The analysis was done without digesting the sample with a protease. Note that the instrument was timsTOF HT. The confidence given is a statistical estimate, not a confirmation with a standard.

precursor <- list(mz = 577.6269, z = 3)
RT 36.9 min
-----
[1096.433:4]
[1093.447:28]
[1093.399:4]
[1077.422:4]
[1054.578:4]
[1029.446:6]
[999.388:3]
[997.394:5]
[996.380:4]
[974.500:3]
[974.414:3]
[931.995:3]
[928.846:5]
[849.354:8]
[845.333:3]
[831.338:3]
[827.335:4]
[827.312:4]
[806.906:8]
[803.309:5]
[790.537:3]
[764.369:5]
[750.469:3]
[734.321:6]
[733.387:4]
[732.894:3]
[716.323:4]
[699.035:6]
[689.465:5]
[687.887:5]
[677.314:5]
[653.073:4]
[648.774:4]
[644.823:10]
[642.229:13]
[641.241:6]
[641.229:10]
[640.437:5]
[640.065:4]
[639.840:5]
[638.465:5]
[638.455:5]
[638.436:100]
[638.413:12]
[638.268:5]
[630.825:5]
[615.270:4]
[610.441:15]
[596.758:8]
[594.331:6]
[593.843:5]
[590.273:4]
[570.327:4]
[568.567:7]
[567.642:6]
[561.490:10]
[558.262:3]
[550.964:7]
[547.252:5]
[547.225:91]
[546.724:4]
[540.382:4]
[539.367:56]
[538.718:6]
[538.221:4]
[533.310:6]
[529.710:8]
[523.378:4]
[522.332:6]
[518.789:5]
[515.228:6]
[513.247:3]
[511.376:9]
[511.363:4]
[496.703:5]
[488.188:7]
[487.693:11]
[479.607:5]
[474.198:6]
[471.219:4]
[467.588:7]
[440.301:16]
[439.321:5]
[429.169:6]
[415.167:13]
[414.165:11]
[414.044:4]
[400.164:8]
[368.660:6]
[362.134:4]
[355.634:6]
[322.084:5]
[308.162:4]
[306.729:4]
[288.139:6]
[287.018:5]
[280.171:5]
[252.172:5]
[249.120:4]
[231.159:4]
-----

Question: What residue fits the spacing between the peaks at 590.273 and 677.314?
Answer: The two peaks differ by 87.041; this matches serine (S), residue mass 87.032.

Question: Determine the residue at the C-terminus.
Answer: Threonine [T].

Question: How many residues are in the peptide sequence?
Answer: The peptide has 15 residues.

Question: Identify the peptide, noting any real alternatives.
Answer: GRLLVVPM[Oxidation]DGSHWFT [0.99]

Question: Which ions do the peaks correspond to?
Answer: 249.120: y2-H2O; 440.301: b4; 511.376: a5; 515.228: y9-CH4SO^2; 518.789: b10-H2O^2; 522.332: b5-NH3; 538.221: y9-H2O^2; 538.718: y9-H2O^2 13C; 539.367: b5; 547.225: y9^2; 590.273: y4; 596.758: y10^2; 610.441: a6; 630.825: b12-H2O^2; 638.436: b6; 639.840: b12^2; 677.314: y5; 716.323: y6-H2O; 734.321: y6; 831.338: y7-H2O; 849.354: y7; 996.380: y8; 1029.446: y9-CH4SO; 1054.578: b10; 1093.447: y9

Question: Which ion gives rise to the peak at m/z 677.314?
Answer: The identity of the m/z 677.314 peak is y5: the last 5 residues (SHWFT), charge 1+.

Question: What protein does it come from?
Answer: UDP-glucuronosyltransferase 1A7 (Ugt1a7, Q6ZQM8), residues 26 to 40 (other genes whose proteins hold it: 2).